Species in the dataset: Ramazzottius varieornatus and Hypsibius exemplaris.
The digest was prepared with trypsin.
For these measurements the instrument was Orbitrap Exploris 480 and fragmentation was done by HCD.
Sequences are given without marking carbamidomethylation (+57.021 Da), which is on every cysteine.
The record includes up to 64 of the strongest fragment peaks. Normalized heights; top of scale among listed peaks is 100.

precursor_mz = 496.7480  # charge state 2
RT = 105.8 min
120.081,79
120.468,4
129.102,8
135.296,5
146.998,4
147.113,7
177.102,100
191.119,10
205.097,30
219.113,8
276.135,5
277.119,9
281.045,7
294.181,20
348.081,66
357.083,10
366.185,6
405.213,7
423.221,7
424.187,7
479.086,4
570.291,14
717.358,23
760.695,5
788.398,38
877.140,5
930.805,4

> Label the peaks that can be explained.
120.081 (Imm-F), 129.102 (y1-H2O), 147.113 (y1), 177.102 (a2), 191.119 (internal-FA-CO), 205.097 (b2), 219.113 (internal-FA), 276.135 (b3), 277.119 (internal-FE), 294.181 (y2), 405.213 (y3-H2O), 423.221 (y3), 424.187 (internal-FFE), 570.291 (y4), 717.358 (y5), 788.398 (y6)

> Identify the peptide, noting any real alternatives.
  GFAFFEFK: confident

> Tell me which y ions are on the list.
y1, y2, y3, y4, y5 and y6.

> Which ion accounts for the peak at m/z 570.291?
Identity of m/z 570.291: y4 - the last 4 residues (FEFK), charge 1+.